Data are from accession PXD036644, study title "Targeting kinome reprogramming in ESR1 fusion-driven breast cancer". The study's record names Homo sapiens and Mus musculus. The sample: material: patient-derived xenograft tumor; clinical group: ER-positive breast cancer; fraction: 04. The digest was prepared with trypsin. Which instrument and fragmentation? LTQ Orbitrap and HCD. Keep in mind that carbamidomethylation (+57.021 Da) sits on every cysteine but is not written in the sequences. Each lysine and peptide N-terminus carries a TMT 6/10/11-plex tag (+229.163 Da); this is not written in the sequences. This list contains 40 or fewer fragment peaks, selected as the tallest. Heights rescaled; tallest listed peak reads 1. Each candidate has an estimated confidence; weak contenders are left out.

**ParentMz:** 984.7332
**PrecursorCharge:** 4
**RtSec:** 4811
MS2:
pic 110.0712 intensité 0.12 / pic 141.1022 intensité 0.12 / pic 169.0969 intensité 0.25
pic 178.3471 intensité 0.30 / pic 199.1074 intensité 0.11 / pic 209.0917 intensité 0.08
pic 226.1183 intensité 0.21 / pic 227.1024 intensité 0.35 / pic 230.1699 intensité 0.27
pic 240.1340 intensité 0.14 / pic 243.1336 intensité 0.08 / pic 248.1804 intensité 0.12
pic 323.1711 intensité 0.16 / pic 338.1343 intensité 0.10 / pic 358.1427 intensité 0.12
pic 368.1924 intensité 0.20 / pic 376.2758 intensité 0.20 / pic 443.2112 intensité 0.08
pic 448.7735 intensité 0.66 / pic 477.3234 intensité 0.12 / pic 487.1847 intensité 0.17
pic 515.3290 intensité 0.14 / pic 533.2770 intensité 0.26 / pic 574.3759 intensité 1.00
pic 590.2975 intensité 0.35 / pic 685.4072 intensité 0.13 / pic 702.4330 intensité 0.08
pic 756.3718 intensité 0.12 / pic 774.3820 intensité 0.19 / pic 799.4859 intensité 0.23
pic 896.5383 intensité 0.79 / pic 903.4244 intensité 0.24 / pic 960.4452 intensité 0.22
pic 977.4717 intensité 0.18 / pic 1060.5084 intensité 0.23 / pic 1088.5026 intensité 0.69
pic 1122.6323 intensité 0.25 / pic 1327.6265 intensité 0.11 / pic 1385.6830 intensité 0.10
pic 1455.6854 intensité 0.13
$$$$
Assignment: SSEGPSEGQPAAQPEMESELETALEPEPPQPTK (0.90)
Chemical formula: C162[13C]8H269N39[15N]2O63S | Theoretical neutral mass: 3934.9036 Da | Error: +0.0 ppm | Share of listed intensity explained: 88% | Organism: Mus musculus | Measured neutral mass: 3934.904 Da | Order taken from the database: S1-E3, P5-S6, P10-A12, P14-E25, P26-E27
Annotation: {"141.1022": "PA-CO internal", "169.0969": "PA internal", "199.1074": "PT internal", "209.0917": "PE-H2O internal", "226.1183": "QP internal", "227.1024": "PE internal", "230.1699": "intact tag", "240.1340": "PAA internal", "243.1336": "EL internal", "323.1711": "PPQ internal", "358.1427": "PEM internal", "368.1924": "QPAA internal", "376.2758": "y1", "448.7735": "y6²⁺", "477.3234": "y2", "487.1847": "PEME internal", "533.2770": "b3", "574.3759": "y3", "590.2975": "b4", "685.4072": "y4-NH3", "702.4330": "y4", "756.3718": "b6-H2O", "774.3820": "b6", "799.4859": "y5", "896.5383": "y6", "903.4244": "b7", "960.4452": "b8", "1060.5084": "a9", "1088.5026": "b9", "1122.6323": "y8", "1327.6265": "b12", "1455.6854": "b13"}